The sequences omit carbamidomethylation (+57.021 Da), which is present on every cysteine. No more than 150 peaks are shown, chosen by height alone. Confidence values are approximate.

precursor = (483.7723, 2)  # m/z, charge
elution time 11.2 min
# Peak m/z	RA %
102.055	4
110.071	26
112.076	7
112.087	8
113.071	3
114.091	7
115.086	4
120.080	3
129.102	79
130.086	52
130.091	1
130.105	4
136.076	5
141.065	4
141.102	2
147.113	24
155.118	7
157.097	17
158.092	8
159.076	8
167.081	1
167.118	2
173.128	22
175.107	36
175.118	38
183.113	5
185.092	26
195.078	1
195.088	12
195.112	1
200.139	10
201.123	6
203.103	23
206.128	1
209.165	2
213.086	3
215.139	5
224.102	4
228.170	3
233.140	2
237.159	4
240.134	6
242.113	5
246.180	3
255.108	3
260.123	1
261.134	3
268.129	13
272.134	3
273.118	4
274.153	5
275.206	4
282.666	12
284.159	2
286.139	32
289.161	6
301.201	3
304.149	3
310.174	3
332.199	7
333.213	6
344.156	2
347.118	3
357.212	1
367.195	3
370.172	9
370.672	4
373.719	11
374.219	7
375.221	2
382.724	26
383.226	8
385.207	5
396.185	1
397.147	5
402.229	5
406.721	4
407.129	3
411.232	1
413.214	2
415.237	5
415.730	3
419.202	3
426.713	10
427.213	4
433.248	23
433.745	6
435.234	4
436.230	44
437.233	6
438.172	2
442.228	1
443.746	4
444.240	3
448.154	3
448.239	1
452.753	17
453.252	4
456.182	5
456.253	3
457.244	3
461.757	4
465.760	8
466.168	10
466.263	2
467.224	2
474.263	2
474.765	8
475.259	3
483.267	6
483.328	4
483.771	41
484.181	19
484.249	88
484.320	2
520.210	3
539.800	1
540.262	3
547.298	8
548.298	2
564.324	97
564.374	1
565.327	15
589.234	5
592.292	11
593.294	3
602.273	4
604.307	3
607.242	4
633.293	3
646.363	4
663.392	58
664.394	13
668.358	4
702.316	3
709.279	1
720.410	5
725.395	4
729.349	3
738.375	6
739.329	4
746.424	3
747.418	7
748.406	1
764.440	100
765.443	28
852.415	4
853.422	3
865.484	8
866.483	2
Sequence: TTTVKFNR
Probability: 0.99
Mods: none
Calculated monoisotopic mass: 965.5294 Da
Precursor error: +0.6 ppm
Matched intensity: 52%
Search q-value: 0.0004
Protein match: Programmed cell death protein 5 (PDCD5, O14737)
Protein positions: 106-113
Precursor neutral mass: 965.530 Da
Ion assignments:
y_6	764.440
y_4	564.324
y_5	663.392
y_3	436.230
precursor 2+	483.771
y_1	175.118
a_2	175.107
b_3-H2O	286.139
y_6 M+1	765.443
y_6 2+	382.724
b_2-H2O	185.092
y_7 2+	433.248
b_2	203.103
internal-TV-CO	173.128
y_4 M+1	565.327
y_5 M+1	664.394
y_4 2+	282.666
y_6-H2O 2+	373.719
y_7	865.484
y_4-NH3	547.298
immonium R-NH3	112.087
precursor-H2O 2+	474.765
y_6 2+ M+1	383.226
y_1-NH3	158.092
y_5 2+	332.199
y_6-NH3	747.418
y_6-H2O 2+ M+1	374.219
y_2	289.161
internal-TV	201.123
y_3 M+1	437.233
b_4-H2O	385.207
y_4-NH3 2+	274.153
internal-TV-H2O	183.113
y_5-NH3	646.363
y_6-H2O	746.424
immonium F	120.080
y_3-NH3	419.202
precursor-NH3 2+	475.259
y_2-NH3	272.134
b_3	304.149
internal-VK	228.170
y_4-NH3 M+1	548.298
y_7 M+1	866.483

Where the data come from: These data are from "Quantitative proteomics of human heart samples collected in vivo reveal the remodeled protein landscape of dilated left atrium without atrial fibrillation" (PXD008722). The sample was sourced from Homo sapiens. Experimental condition: material: right atrium biopsy; clinical group: mitral valve regurgitation; fraction: 7. Protease: trypsin. The mass spectrometer used was Q Exactive, with HCD as the fragmentation method.